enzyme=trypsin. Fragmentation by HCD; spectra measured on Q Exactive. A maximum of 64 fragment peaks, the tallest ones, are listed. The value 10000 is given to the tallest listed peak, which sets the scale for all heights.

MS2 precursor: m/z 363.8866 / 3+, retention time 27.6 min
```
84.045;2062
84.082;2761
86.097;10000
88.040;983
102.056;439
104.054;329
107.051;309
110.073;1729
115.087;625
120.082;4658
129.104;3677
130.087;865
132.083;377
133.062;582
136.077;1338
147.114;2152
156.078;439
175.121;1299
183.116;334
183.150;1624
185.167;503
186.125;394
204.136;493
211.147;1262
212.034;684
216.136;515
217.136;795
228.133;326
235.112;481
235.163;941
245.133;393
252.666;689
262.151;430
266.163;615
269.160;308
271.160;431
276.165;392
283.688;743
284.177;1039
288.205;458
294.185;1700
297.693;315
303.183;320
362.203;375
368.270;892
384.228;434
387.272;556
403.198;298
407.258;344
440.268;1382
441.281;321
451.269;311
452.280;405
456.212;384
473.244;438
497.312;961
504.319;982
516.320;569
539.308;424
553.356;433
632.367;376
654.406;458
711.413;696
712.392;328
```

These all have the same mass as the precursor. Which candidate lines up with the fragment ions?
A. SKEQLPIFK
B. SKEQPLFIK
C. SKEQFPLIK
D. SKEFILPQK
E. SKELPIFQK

A fits best.

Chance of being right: 0.99
Ion assignments: immonium E-H2O at 84.045; immonium K-NH3 at 84.082; immonium L/I at 86.097; immonium E at 102.056; immonium F at 120.082; y1-H2O at 129.104; y1-NH3 at 130.087; y1 at 147.114; y3++ at 204.136; b2 at 216.136; y4++ at 252.666; y2 at 294.185; y3 at 407.258; b4-NH3 at 456.212; b4 at 473.244; y4 at 504.319